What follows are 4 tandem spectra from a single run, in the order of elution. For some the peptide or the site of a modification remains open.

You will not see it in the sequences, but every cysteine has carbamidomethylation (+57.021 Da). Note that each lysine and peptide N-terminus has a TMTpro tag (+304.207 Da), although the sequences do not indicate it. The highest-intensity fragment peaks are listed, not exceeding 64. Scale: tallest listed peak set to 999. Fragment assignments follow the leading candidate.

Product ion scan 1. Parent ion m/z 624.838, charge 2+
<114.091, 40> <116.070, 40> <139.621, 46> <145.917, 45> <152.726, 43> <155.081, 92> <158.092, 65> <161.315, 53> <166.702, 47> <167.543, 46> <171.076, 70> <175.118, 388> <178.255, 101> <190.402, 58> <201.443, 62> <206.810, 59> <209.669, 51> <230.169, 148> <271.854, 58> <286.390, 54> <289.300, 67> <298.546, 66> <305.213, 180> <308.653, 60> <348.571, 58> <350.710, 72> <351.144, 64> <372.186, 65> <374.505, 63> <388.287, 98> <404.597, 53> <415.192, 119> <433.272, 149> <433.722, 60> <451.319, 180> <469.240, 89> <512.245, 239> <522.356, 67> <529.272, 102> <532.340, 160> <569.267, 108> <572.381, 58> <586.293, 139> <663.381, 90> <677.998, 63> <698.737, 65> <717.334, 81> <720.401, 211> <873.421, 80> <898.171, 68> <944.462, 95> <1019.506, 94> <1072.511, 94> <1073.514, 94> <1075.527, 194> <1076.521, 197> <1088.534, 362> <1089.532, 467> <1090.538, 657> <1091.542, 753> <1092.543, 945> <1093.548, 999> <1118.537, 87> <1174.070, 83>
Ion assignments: 175.118: y(1) +R, 529.272: y(5), 586.293: y(6) +G, 717.334: y(7) +M, 873.421: y(9) +GV, 433.272: b(2) +AG, 532.340: b(3) +V, 663.381: b(4) +M, 720.401: b(5) +G, 158.092: y(1)-17, 415.192: y(4)-17, 512.245: y(5)-17, 569.267: y(6)-17, 305.213: intact tag
Best candidate: AGVMGPP(+15.99)GSR (prob. 0.75)
Measured neutral mass: 1247.661 Da

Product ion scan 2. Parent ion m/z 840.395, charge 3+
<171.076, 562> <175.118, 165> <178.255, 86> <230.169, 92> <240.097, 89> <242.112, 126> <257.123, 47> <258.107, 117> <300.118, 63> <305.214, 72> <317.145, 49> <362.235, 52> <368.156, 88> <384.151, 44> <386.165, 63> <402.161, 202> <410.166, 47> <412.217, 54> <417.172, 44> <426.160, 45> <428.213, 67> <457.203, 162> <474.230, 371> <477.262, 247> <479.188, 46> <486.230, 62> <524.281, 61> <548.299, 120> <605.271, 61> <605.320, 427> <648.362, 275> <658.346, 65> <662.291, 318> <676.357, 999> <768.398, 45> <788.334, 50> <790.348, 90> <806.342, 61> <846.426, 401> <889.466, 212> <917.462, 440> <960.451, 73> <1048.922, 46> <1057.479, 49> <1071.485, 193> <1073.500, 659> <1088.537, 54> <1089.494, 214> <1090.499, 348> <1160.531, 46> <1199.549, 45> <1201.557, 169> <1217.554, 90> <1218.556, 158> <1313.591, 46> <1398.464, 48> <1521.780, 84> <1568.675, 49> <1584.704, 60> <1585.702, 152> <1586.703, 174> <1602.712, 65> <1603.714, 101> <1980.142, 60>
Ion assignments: none made
Best candidate: no peptide assigned
Measured neutral mass: 2518.163 Da

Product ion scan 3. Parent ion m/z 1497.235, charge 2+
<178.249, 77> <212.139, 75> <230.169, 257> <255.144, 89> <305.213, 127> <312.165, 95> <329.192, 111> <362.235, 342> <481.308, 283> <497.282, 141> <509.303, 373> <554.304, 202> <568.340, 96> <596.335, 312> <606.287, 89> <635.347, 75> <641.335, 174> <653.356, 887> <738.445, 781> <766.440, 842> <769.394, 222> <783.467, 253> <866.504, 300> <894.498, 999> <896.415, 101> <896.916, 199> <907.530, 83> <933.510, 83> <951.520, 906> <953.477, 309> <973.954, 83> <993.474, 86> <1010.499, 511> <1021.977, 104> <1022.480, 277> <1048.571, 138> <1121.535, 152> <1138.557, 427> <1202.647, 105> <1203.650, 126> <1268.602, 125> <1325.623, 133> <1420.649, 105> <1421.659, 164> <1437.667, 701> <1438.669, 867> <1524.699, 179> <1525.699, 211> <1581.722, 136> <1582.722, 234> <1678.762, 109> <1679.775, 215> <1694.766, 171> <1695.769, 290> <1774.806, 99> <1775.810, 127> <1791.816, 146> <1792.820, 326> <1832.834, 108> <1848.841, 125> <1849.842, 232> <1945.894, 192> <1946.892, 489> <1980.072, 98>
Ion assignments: 329.192: y(3) +GPR, 497.282: y(5) +PA, 554.304: y(6) +G, 641.335: y(7) +S, 769.394: y(9) +GA, 953.477: y(11) +PS, 1010.499: y(12) +G, 1138.557: y(13) +Q, 1437.667: y(16) +P(+15.99)GE, 1524.699: y(17) +S, 1581.722: y(18) +G, 1694.766: y(19) +P(+15.99), 1791.816: y(20) +P, 896.415: y(20)^2, 1848.841: y(21) +G, 1945.894: y(22) +P, 1021.977: y(23)^2 +P, 362.235: b(1) +G, 509.303: b(2) +F, 596.335: b(3) +S, 653.356: b(4) +G, 766.440: b(5) +L, 894.498: b(6) +Q, 951.520: b(7) +G, 1048.571: b(8) +P, 1202.647: b(10) +PG, 255.144: y(2)-17, 312.165: y(3)-17, 993.474: y(12)-17, 1121.535: y(13)-17, 1420.649: y(16)-17, 1774.806: y(20)-17, 635.347: b(4)-18, 933.510: b(7)-18, 481.308: a(2), 568.340: a(3), 738.445: a(5), 866.504: a(6), 305.213: intact tag, 896.916: y(20)^2+i, 1203.650: b(10)+i, 1421.659: y(16)-17+i, 1438.669: y(16)+i, 1525.699: y(17)+i, 1582.722: y(18)+i, 1695.769: y(19)+i, 1775.810: y(20)-17+i, 1849.842: y(21)+i
Best candidate: GFSGLQGPPGPP(+15.99)GSP(+15.99)GEQGPSGASGPAGPR (prob. 0.70)
Measured neutral mass: 2992.455 Da

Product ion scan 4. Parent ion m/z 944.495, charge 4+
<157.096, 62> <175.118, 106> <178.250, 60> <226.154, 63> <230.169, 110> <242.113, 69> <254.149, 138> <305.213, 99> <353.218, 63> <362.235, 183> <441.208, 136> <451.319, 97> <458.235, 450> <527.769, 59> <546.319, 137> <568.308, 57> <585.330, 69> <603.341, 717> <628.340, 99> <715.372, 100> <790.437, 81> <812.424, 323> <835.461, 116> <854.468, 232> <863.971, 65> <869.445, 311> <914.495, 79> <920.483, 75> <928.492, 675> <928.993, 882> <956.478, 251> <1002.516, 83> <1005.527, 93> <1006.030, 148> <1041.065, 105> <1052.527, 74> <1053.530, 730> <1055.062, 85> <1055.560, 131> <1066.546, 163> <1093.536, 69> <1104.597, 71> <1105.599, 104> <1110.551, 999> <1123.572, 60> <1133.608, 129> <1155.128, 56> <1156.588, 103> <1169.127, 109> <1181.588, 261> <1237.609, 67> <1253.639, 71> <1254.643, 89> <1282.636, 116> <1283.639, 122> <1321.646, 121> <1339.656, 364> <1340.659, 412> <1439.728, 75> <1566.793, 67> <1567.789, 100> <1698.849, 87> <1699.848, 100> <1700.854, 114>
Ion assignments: 175.118: y(1) +R, 458.235: y(4) +PGE, 628.340: y(6) +GL, 715.372: y(7) +S, 812.424: y(8) +P, 869.445: y(9) +G, 956.478: y(10) +S, 1053.530: y(11) +P, 1110.551: y(12) +G, 1181.588: y(13) +A, 1282.636: y(14) +T, 1339.656: y(15) +G, 1566.793: y(18) +GAV, 362.235: b(1) +G, 546.319: b(3) +PS, 603.341: b(4) +G, 854.468: b(7) +PPG, 1066.546: b(9) +PD, 1123.572: b(10) +G, 1237.609: b(11) +N, 835.461: b(12)^2 +K, 863.971: b(13)^2 +G, 928.492: b(14)^2 +E, 1005.527: b(16)^2 +PG, 1055.062: b(17)^2 +V, 1104.597: b(18)^2 +V, 441.208: y(4)-17, 1321.646: y(15)-18, 585.330: b(4)-18, 157.096: int GV, 242.113: int PSG, 254.149: int PGV, 353.218: int PGVV, 305.213: intact tag, 928.993: b(14)^2+i, 1006.030: b(16)^2+i, 1055.560: b(17)^2+i, 1283.639: y(14)+i, 1340.659: y(15)+i, 1567.789: y(18)+i
Best candidate: GPSGPPGPDGNKGEPGVVGAVGTAGPSGPSGLPGER selected as M+1 (prob. 0.99)
PTMs: only the fixed ones
Calculated monoisotopic mass: 3772.9630 Da
Explained intensity: 82%
Measured neutral mass: 3773.951 Da (M+1 peak)
Order not fixed by the main ion series: P2-S3, P5-G7, P8-D9, P15-G16, G19-V21, G31-L32, P33-E35

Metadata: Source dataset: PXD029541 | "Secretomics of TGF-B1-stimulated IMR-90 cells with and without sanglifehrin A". The sample derives from Homo sapiens. The study asks whether the natural product sanglifehrin A, which targets the collagen chaperone cyclophilin B, reduces collagen secretion by activated myofibroblasts. The secreted proteins of TGF-beta1-stimulated IMR-90 lung fibroblasts, with and without sanglifehrin A, were profiled by TMT-labelled quantitative proteomics. Each run holds a fraction of one multiplexed pool. Conditions of this sample: strain: IMR-90; material: lung fibroblast culture supernatant (secretome); method: TMT multiplexed, Orbitrap Fusion Lumos; extract: tryptic peptides. Enzymatic digestion was performed using trypsin.